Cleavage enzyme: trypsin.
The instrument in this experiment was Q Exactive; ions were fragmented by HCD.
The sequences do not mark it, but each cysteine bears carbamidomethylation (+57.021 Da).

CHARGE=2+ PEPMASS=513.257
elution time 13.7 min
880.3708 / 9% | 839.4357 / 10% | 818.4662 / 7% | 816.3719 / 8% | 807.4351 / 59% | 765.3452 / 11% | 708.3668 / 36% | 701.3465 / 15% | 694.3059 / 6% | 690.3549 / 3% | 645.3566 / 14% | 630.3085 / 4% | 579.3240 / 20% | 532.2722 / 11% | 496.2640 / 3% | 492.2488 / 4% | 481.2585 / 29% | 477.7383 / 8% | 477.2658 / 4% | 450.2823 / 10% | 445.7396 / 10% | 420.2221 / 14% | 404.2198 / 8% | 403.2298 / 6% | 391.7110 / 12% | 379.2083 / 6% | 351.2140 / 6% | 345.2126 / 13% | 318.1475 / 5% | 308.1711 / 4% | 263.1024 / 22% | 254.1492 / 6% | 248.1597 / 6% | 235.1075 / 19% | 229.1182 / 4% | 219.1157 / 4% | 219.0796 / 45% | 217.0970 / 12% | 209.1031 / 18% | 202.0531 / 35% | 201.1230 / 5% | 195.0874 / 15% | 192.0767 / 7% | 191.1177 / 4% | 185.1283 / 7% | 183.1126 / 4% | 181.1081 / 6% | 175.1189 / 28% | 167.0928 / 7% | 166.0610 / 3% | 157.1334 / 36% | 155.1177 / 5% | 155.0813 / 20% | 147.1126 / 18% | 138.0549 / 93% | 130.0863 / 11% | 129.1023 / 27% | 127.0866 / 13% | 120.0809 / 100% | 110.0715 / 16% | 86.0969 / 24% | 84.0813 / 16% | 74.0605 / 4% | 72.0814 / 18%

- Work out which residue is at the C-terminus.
  Arginine, symbol R.

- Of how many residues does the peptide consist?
  Peptide length = 8 residues.

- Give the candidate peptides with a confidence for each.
  AM(+15.99)VEEFKR
Probability: 0.99

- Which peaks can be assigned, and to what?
  175.1189 (y1), 450.2823 (y3), 579.3240 (y4), 708.3668 (y5), 807.4351 (y6), 404.2198 (y6 2+), 477.7383 (y7 2+), 219.0796 (b2), 318.1475 (b3), 690.3549 (y5-H2O), 445.7396 (y7-CH4SO 2+), 155.0813 (b2-CH4SO), 254.1492 (b3-CH4SO), 481.2585 (p-CH4SO 2+), 72.0814 (immonium V), 84.0813 (immonium K-NH3), 120.0809 (immonium F)

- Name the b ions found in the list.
  b2 and b3.